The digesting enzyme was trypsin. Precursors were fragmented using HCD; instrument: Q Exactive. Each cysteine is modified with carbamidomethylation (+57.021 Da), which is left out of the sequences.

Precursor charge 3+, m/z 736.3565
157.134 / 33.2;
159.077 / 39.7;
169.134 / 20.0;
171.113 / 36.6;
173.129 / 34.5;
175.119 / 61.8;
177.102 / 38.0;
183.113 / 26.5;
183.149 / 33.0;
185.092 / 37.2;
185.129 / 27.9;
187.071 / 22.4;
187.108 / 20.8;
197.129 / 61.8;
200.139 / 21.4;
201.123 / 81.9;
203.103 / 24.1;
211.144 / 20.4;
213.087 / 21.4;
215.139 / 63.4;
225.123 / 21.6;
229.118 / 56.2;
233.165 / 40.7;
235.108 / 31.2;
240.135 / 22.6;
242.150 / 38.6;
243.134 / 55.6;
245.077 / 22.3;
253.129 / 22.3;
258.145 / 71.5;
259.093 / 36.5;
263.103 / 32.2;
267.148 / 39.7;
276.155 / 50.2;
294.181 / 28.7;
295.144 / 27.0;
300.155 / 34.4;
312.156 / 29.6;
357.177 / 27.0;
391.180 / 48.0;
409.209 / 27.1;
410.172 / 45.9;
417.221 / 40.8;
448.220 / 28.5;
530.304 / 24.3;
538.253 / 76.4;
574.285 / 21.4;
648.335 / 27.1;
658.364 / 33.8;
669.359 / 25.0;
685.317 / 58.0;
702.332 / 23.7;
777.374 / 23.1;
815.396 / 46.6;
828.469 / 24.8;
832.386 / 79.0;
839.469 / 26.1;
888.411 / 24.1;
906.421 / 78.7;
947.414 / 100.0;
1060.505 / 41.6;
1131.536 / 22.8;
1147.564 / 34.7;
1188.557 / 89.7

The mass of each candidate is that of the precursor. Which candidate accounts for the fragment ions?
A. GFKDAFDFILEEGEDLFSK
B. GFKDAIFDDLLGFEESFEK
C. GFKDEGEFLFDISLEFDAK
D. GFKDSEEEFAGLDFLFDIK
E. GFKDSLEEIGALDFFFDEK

E. Number of matched b and y ions: 2 for A, 2 for B, 1 for C, 1 for D and 15 for E.

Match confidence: very high
Ions assigned: 177.10 = a2, 242.15 = internal IGA, 258.15 = y2-H2O, 276.16 = y2, 300.16 = internal EIG, 357.18 = internal GALD, 391.18 = y3, 410.17 = internal DFF, 448.22 = b4, 538.25 = y4, 574.29 = b11^2, 648.34 = b6, 685.32 = y5, 777.37 = b7, 832.39 = y6, 888.41 = b8-H2O, 906.42 = b8, 947.41 = y7, 1060.51 = y8, 1131.54 = y9, 1147.56 = b11, 1188.56 = y10